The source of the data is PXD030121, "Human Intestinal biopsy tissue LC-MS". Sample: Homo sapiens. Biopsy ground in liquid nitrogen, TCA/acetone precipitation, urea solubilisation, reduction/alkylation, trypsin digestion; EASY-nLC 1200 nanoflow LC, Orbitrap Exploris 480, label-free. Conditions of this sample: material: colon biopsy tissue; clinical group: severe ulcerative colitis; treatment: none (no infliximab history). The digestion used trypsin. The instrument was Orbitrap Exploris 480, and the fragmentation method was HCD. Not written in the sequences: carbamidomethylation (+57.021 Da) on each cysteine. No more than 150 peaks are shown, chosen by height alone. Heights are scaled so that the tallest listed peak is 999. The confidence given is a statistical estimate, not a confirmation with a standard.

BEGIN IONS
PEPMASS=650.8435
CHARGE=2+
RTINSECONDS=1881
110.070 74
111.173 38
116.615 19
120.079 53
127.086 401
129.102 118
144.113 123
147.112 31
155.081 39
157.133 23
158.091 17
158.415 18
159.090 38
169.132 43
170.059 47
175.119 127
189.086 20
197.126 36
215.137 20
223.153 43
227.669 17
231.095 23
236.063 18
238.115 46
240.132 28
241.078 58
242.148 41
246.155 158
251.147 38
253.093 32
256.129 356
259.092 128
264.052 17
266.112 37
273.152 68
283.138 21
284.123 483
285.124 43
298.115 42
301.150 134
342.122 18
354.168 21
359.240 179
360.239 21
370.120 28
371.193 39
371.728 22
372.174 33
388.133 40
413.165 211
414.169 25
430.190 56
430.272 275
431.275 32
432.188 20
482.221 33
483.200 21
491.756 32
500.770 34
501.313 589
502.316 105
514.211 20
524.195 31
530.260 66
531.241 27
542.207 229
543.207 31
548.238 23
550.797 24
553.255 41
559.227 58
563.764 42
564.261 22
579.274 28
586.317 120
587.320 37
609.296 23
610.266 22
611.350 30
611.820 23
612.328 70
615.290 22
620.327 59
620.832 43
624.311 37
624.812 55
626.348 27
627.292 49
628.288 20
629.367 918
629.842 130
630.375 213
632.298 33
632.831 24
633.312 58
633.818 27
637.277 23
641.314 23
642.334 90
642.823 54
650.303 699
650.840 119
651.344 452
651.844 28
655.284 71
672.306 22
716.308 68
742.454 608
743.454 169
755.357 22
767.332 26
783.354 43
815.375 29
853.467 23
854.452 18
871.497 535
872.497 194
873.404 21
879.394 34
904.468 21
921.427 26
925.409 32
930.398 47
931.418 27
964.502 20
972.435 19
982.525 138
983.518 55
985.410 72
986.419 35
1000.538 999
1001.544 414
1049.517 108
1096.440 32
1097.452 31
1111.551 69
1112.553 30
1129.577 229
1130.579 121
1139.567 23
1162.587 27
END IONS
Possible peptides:
1. K[Carbamyl]EEELQAALAR, 0.90
Monoisotopic mass: 1299.6783 Da
Precursor mass error: -4.5 ppm
Bond coverage: 10 of 10
Neutral mass: 1299.672 Da
Order not fixed by the main ion series: none
Assignments: 144.11 = a1, 158.09 = y1-17, 175.12 = y1, 231.10 = internal-EE-28, 242.15 = internal-LQ, 246.16 = y2, 259.09 = internal-EE, 273.15 = a2, 283.14 = b2-18, 284.12 = b2-17, 285.12 = b2-17 iso1, 301.15 = b2, 354.17 = internal-EEL-18, 359.24 = y3, 360.24 = y3 iso1, 370.12 = internal-EEE-18, 371.19 = internal-ELQ, 371.73 = y7^2, 372.17 = internal-EEL, 388.13 = internal-EEE, 413.17 = b3-17, 414.17 = b3-17 iso1, 430.19 = b3, 430.27 = y4, 431.28 = y4 iso1, 500.77 = y9^2, 501.31 = y5, 502.32 = y5 iso1, 531.24 = a4, 542.21 = b4-17, 543.21 = b4-17 iso1, 559.23 = b4, 629.37 = y6, 630.38 = y6 iso1, 642.33 = parent-17^2, 650.84 = parent^2, 655.28 = b5-17, 742.45 = y7, 743.45 = y7 iso1, 783.35 = b6-17, 871.50 = y8, 872.50 = y8 iso1, 925.41 = b8-17, 982.53 = y9-18, 1000.54 = y9, 1001.54 = y9 iso1, 1129.58 = y10, 1130.58 = y10 iso1